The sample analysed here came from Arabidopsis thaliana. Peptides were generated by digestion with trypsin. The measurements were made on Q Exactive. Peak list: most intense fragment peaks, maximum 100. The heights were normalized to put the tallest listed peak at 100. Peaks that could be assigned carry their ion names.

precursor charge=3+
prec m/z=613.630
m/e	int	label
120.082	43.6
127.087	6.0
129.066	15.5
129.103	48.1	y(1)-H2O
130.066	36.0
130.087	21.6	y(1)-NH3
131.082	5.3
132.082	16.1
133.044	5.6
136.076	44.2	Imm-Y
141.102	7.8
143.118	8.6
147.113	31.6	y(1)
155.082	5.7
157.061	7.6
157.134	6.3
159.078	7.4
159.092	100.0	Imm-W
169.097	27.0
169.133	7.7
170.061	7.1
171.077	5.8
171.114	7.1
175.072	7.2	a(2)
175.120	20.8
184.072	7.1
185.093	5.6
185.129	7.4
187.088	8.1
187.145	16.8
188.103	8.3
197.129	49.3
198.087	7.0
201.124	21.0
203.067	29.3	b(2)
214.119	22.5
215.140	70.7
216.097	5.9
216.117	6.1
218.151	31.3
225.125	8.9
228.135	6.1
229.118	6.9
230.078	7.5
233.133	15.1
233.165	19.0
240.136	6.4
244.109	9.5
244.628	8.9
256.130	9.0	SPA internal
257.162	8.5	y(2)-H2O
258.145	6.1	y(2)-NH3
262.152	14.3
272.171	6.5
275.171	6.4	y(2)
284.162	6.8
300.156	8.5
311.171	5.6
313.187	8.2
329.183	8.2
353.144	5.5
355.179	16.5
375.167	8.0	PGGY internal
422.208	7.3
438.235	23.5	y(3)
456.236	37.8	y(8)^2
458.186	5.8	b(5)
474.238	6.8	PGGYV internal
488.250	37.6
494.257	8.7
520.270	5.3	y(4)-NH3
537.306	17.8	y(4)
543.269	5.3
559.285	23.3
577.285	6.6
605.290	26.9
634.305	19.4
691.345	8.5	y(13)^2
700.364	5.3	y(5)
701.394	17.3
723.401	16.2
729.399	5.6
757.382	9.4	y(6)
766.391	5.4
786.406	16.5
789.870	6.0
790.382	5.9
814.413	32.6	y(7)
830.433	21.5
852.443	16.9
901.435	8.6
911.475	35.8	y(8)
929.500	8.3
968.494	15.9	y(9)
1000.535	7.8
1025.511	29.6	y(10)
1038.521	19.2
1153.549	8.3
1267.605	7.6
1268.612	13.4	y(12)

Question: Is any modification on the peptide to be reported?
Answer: Nope.

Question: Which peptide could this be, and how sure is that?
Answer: SDSPAIGWGGPGGYVYQK
Confidence in the match: secure
Alternative assignments: n/a